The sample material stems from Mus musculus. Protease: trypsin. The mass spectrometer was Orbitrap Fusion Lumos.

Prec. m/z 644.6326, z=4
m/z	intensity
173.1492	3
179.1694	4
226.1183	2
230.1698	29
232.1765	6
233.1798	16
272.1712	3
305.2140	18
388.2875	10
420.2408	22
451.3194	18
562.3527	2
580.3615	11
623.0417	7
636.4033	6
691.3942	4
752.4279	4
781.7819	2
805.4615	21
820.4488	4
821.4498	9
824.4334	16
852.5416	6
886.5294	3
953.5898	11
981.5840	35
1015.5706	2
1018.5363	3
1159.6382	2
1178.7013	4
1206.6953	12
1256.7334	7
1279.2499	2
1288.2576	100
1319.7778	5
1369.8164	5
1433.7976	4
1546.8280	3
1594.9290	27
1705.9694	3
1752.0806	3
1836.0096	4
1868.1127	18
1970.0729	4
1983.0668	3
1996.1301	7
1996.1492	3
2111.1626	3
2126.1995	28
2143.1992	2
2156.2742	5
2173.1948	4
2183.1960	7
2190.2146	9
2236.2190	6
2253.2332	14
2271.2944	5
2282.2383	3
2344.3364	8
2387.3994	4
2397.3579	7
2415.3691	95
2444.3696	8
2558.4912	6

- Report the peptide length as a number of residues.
  A total of 11 residues.

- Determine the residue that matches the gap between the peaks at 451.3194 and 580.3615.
  Taking the difference yields 129.0421, in agreement with glutamate (E), residue mass 129.0426.

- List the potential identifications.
  [+304.2071]-DK[+304.2071]EPQLK[+304.2071]N[+0.9840]EEK[+304.2071]
ID confidence: 0.99

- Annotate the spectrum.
  1288.2576 precursor^2+, 981.5840 b3, 1594.9290 y8, 420.2408 b1, 451.3194 y1, 305.2140 tag ion, 824.4334 y4, 1206.6953 b5, 580.3615 y2, 953.5898 a3, 1256.7334 y5, 623.0417 b8^3+, 852.5416 b2, 2156.2742 y10, 1319.7778 b6, 1369.8164 y6, 691.3942 y3-18, 1178.7013 a5, 886.5294 PQLK[+304.2071]N[+0.9840] internal, 1996.1492 b9, 1705.9694 y9-18, 1752.0806 b7, 562.3527 y2-18, 1015.5706 PQLK[+304.2071]N[+0.9840]E internal

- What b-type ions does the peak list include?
  b1, b2, b3, b5, b6, b7, b8 and b9.

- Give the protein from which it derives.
  Triadin (Trdn, E9Q9K5), residues 482 to 492.